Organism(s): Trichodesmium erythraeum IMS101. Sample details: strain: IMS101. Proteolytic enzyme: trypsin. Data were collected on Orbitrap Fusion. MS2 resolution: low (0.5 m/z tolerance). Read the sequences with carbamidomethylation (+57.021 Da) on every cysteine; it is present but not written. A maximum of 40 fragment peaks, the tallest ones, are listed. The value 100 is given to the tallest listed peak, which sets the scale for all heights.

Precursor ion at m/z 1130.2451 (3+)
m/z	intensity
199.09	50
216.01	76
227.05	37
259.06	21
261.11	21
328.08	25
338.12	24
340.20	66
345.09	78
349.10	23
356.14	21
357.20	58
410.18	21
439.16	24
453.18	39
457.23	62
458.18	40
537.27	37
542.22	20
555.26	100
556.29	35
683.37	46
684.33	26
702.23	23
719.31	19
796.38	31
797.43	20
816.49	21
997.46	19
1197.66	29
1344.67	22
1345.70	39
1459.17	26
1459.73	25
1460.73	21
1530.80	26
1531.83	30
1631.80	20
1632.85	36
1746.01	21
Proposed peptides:
  SQEEPELINSM[Oxidation]LQELTADFSNSLLKPTPLK (confidence 90%)
Monoisotopic mass: 3387.7120 Da | Intensity explained: 63% | Bonds covered: 13 of 29 | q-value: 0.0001 | Protein's organism: Trichodesmium erythraeum | Observed mass: 3387.713 Da | Stretches of unproven order: S1-Q2, E4-E6, L7-L15, S20-L23, P28-K30
Annotation:
* 555.26 = y5
* 345.09 = b3
* 216.01 = b2
* 340.20 = y3-NH3
* 357.20 = y3
* 683.37 = y6
* 458.18 = y4
* 1345.70 = y24²⁺
* 537.27 = y5-H2O
* 556.29 = y5 isotope
* 796.38 = y7
* 1531.83 = y14 isotope
* 1197.66 = y11
* 684.33 = y6 isotope
* 1530.80 = y14
* 328.08 = b3-NH3
* 1459.73 = y13
* 1344.67 = y12
* 1460.73 = y13 isotope
* 816.49 = y15²⁺
* 797.43 = y7 isotope
* 1631.80 = y15